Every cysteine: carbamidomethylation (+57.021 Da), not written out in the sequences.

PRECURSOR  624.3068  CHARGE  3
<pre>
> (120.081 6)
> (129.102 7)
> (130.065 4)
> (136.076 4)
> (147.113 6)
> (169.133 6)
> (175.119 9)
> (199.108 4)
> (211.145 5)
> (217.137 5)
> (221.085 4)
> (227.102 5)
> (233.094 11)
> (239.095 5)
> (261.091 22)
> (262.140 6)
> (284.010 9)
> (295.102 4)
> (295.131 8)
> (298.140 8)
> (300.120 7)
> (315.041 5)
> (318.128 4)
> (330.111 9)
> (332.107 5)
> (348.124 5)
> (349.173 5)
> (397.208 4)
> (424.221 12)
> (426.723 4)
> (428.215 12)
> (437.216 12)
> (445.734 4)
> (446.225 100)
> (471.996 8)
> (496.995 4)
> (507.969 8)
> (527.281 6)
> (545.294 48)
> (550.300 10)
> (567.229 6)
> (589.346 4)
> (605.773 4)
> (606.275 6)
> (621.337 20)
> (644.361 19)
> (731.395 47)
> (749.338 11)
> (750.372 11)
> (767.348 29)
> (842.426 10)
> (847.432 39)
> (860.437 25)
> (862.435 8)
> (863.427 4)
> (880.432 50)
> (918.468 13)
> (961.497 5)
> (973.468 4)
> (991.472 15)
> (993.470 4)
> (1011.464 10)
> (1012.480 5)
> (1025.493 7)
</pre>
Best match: N[+0.9840]QHWSLIMESVVPSDK [strong, 85%] / NQ[+0.9840]HWSLIMESVVPSDK [very weak, 15%]
The site of the modification is ambiguous.
Modified residues: deamidation on N1 | Elemental formula: C82H127N21O27S | Precursor error: +2.9 ppm | Matched intensity: 62% | Protein match: Fibroblast growth factor receptor 2 (FGFR2, P21802) | Neutral mass: 1869.899 Da
Explained peaks (first sequence):
mz,ion
147.113,y(1)
262.140,y(2)
349.173,y(3)
446.225,y(4)
545.294,y(5)
644.361,y(6)
731.395,y(7)
860.437,y(8)
991.472,y(9)
567.229,b(4)
767.348,b(6)
880.432,b(7)
1011.464,b(8)
129.102,y(1)-H2O
428.215,y(4)-H2O
527.281,y(5)-H2O
842.426,y(8)-H2O
973.468,y(9)-H2O
749.338,b(6)-H2O
993.470,b(8)-H2O
233.094,int(ME-CO)
261.091,int(ME)
300.120,int(PSD)
330.111,int(MES-H2O)
348.124,int(MES)

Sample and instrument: Sampled organism(s): Homo sapiens. Proteolysis was carried out with trypsin. Fragmentation type: HCD.